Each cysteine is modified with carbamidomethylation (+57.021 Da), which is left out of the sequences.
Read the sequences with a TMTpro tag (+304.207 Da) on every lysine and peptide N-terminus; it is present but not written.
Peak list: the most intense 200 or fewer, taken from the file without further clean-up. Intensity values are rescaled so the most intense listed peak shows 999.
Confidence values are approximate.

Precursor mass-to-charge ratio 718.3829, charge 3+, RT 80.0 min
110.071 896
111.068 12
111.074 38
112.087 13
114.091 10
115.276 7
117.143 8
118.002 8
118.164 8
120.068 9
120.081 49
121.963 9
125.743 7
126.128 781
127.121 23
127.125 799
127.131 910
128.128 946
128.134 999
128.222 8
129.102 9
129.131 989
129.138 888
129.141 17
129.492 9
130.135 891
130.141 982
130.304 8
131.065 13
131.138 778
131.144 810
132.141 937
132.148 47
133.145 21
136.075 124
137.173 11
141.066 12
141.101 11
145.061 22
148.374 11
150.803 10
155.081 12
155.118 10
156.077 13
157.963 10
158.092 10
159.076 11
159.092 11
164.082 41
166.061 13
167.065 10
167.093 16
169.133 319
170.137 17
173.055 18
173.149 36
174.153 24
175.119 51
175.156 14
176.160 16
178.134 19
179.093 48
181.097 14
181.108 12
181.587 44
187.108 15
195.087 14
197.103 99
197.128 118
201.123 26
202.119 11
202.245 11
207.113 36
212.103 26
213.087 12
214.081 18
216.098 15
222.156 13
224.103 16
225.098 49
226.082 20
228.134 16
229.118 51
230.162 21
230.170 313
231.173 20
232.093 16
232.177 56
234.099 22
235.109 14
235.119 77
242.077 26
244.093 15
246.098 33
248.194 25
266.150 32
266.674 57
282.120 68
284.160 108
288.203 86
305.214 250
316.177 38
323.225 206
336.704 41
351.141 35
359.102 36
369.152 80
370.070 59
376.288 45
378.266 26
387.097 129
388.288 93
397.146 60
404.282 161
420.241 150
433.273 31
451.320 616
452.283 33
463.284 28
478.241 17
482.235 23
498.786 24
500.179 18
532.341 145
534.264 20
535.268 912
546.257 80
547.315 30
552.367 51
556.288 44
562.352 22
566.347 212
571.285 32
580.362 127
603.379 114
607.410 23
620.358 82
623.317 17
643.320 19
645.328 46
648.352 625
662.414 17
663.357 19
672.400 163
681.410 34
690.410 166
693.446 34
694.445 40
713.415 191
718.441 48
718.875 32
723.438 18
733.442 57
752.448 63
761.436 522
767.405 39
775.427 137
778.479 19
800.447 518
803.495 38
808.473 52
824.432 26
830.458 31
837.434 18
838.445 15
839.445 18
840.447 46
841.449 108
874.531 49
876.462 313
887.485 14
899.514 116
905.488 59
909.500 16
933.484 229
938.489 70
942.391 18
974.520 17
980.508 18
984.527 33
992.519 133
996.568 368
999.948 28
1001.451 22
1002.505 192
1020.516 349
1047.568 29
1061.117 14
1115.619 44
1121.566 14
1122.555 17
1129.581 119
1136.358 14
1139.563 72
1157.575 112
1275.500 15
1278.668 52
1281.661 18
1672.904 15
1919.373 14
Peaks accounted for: 451.320 y1 +K, 566.347 y2 +D, 713.415 y3 +F, 800.447 y4 +S, 899.514 y5 +V, 996.568 y6 +P, 498.786 y6^2+, 420.241 b1 +D, 535.268 b2 +D, 648.352 b3 +I, 761.436 b4 +L, 876.462 b5 +N(deam), 933.484 b6 +G, 1020.516 b7 +S, 1157.575 b8 +H, 1115.619 y7-H2O, 1002.505 b7-H2O, 1139.563 b8-H2O, 620.358 a3, 733.442 a4, 905.488 a6, 992.519 a7, 1129.581 a8, 145.061 internal GS, 169.133 internal PV-CO, 173.055 internal N(deam)G, 187.108 internal VS, 197.103 internal SH-CO, 197.128 internal PV, 201.123 internal DI-CO, 207.113 internal SF-CO, 225.098 internal SH, 229.118 internal DI, 235.109 internal SF, 235.119 internal HP, 266.150 internal PVS-H2O, 282.120 internal GSH, 284.160 internal PVS, 397.146 internal N(deam)GSH, 546.257 internal PVSFD, 110.071 imm H, 120.081 imm F, 305.214 whole tag, 126.128 reporter ion, 127.121 reporter ion, 127.125 reporter ion, 127.131 reporter ion, 128.128 reporter ion, 128.134 reporter ion, 129.131 reporter ion, 129.138 reporter ion, 129.141 reporter ion, 130.135 reporter ion, 130.141 reporter ion, 131.138 reporter ion, 131.144 reporter ion, 132.141 reporter ion, 132.148 reporter ion, 133.145 reporter ion, 111.074 imm H 13C, 170.137 internal PV-CO 13C
Assignment: DDILN(deam)GSHPVSFDK [0.99]
Chemical formula: C83[13C]14H151N19[15N]4O31
Calculated mass: 2152.1297 Da
Bond coverage: 13 of 13
Protein: Talin-1 (Tln1, P26039)
Residues: 221-234
Taxon: Mus musculus

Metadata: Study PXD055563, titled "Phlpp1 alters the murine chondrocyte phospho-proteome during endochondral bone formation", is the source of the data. Organism(s): Mus musculus. The sample: material: chondrocytes; extract: total protein (unenriched); fraction: 08. Peptides were produced with trypsin as the protease. Spectra were acquired on Orbitrap Fusion Lumos.